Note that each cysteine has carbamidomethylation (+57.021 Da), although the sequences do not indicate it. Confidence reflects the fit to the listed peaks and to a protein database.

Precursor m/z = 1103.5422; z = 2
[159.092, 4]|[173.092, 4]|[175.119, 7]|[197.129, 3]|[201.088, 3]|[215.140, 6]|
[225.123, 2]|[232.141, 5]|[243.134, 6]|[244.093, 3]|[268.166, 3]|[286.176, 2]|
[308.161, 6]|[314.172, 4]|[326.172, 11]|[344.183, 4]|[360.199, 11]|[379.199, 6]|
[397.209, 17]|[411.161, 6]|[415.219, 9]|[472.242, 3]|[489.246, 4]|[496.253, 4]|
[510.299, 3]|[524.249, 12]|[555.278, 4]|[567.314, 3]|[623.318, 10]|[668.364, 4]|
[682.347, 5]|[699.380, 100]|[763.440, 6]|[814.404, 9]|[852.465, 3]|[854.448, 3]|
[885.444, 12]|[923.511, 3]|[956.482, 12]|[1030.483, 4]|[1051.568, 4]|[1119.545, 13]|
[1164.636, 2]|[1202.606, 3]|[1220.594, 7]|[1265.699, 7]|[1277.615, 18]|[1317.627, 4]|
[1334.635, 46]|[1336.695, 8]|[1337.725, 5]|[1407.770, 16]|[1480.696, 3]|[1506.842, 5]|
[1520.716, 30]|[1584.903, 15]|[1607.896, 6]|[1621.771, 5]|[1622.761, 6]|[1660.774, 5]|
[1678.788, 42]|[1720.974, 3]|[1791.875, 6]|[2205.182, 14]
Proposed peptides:
* ELTALGTWGGTYAADPLEQGR 0.99
Modified residues: none; Formula: C97H148N26O33; Calculated monoisotopic mass: 2205.0702 Da; Error: -0.2 ppm; Bonds covered: 18 of 20; Protein: NADH-quinone oxidoreductase (nqo5, A0ABY3Z3B9); Position in protein: 712-732; Organism: Streptomyces rimosus; Residues the ladder does not order: E1-L2, P16-L17
Marked peaks: {"175.119": "y1", "232.141": "y2", "360.199": "y3", "489.246": "y4", "699.380": "y6", "814.404": "y7", "885.444": "y8", "956.482": "y9", "1119.545": "y10", "1220.594": "y11", "1277.615": "y12", "1334.635": "y13", "1520.716": "y14", "1621.771": "y15", "1678.788": "y16", "1791.875": "y17", "243.134": "b2", "344.183": "b3", "415.219": "b4", "682.347": "y6-NH3", "1660.774": "y16-H2O", "225.123": "b2-H2O", "326.172": "b3-H2O", "397.209": "b4-H2O", "567.314": "b6-H2O", "668.364": "b7-H2O", "854.448": "b8-H2O", "215.140": "a2", "173.092": "TA internal", "268.166": "LTA-H2O internal", "286.176": "LTA internal", "159.092": "Imm-W", "1622.761": "y15 iso1"}

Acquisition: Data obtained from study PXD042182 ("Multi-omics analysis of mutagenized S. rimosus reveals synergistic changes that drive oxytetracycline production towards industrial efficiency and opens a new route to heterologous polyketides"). Taxonomy: Streptomyces rimosus subsp. rimosus. The sample: material: cells. The peptides result from digestion with trypsin. Source instrument: Q Exactive HF. Note that fragments of known charge are reported as if singly charged.